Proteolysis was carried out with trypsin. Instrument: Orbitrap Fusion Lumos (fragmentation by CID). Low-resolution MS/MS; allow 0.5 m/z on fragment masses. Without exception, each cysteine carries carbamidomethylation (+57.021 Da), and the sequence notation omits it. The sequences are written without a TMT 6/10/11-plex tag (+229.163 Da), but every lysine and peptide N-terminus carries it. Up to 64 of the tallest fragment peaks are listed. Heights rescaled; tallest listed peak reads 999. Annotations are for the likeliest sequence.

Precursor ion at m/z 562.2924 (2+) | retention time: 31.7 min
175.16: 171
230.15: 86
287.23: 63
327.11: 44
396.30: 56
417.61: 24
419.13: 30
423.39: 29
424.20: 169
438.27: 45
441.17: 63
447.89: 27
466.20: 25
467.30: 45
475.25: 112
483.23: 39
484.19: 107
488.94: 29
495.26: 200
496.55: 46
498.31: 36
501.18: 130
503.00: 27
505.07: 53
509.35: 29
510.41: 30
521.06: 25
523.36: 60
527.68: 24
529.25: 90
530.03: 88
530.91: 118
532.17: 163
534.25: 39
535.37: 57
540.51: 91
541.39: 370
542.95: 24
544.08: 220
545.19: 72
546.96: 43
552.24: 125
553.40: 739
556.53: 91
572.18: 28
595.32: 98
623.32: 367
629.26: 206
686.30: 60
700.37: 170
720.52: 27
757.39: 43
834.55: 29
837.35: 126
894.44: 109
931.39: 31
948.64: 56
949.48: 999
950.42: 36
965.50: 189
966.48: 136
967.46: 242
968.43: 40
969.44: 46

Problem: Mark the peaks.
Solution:
mz,ion
175.16,y1
501.18,y4
572.18,y5
629.26,y6
700.37,y7
837.35,y8
419.13,y8++
287.23,b1
424.20,b2
495.26,b3
552.24,b4
623.32,b5
834.55,b7
949.48,b8
475.25,b8++
483.23,y4-H2O
484.19,y4-NH3
534.25,b4-H2O
931.39,b8-H2O
396.30,a2
467.30,a3
595.32,a5
553.40,precursor-H2O++
950.42,b8 isotope

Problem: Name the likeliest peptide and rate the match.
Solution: GHAGAPNDR
Reliability: 0.99

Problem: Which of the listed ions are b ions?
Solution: b1, b2, b3, b4, b5, b7 and b8.

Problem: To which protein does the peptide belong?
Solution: Xaa-Pro dipeptidase (Pepd, Q5I0D7), residues 257 to 265.

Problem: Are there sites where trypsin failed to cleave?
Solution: No missed sites.